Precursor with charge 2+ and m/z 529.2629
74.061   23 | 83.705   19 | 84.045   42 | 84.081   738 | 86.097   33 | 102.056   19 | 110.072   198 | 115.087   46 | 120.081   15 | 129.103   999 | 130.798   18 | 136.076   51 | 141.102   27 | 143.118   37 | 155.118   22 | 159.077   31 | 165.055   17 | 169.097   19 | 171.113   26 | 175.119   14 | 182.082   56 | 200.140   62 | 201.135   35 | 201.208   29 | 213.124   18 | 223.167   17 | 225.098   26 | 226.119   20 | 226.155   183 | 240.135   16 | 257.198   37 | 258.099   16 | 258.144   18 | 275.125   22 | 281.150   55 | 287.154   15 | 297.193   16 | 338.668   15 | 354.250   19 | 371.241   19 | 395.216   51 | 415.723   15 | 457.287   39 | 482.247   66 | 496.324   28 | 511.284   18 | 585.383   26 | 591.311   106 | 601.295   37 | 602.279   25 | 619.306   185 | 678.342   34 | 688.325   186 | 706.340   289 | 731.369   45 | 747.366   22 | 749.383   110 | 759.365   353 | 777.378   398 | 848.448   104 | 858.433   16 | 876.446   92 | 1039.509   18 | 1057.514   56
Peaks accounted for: 182.082 y1 +Y, 281.150 y2 +V, 395.216 b3 +RTH, 482.247 b4 +S, 619.306 b5 +H, 706.340 b6 +S, 777.378 b7 +A, 876.446 b8 +V, 601.295 b5-H2O, 602.279 b5-NH3, 688.325 b6-H2O, 759.365 b7-H2O, 858.433 b8-H2O, 591.311 a5, 678.342 a6, 749.383 a7, 848.448 a8, 1057.514 parent, 240.135 int. SAV-H2O, 258.144 int. SAV, 74.061 imm T, 110.072 imm H, 136.076 imm Y
Candidates, best first:
1. RTHSHSAVY, 0.99
Molecular formula: C45H68N16O14; Mass error: +1.1 ppm; Explained intensity: 47%; Cleavages seen: 6 of 8; From protein: Serine palmitoyltransferase 2 (SPTLC2, O15270); Residues whose order the peaks leave open: R1-H3

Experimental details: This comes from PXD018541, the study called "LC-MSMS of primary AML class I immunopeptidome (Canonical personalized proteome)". The sample derives from Homo sapiens. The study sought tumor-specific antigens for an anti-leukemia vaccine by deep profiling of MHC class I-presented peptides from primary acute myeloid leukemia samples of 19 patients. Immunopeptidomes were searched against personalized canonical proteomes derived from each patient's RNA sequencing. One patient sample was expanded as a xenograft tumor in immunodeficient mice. Experimental condition: material: leukemic blasts; clinical group: acute myeloid leukemia; extract: MHC class I peptides. The workflow contained no protease digestion step. Instrument | Q Exactive HF.